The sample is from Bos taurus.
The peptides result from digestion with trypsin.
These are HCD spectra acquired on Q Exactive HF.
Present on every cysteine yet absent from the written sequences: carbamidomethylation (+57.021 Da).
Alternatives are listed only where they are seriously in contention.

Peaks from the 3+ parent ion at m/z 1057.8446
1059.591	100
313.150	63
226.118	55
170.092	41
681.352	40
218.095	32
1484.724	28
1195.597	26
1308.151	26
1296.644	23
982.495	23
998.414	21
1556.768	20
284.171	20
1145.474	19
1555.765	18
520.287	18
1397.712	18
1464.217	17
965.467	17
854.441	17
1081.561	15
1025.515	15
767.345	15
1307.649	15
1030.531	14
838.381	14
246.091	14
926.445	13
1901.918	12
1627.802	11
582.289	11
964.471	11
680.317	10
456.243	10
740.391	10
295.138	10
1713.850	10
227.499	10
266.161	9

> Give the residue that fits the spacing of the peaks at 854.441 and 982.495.
For a gap of 128.054, the match is glutamine (Q), with residue mass 128.059.

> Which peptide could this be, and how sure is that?
NMPQSPTAVSTGVSTSAASTTNVQNDDLLHK, very high, 99%

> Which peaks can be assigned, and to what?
{"313.150": "int(PQS)", "218.095": "a_2", "1484.724": "y_13", "1195.597": "y_10", "1308.151": "y_26(2+) M+1", "1296.644": "y_11", "982.495": "y_8", "1556.768": "y_14 M+1", "284.171": "y_2", "1555.765": "y_14", "1397.712": "y_12", "965.467": "y_8-NH3", "854.441": "y_7", "1081.561": "y_9", "1307.649": "y_26(2+)", "246.091": "b_2", "926.445": "b_9", "1901.918": "y_18", "582.289": "int(PQSPTA)", "964.471": "y_8-H2O", "456.243": "int(PTAVS)", "740.391": "y_6", "295.138": "int(PQS-H2O)", "1713.850": "y_16", "266.161": "y_2-H2O"}

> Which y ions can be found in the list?
y2, y6, y7, y8, y9, y10, y11, y12, y13, y14, y16, y18 and y26.

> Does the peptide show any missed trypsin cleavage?
Zero missed sites.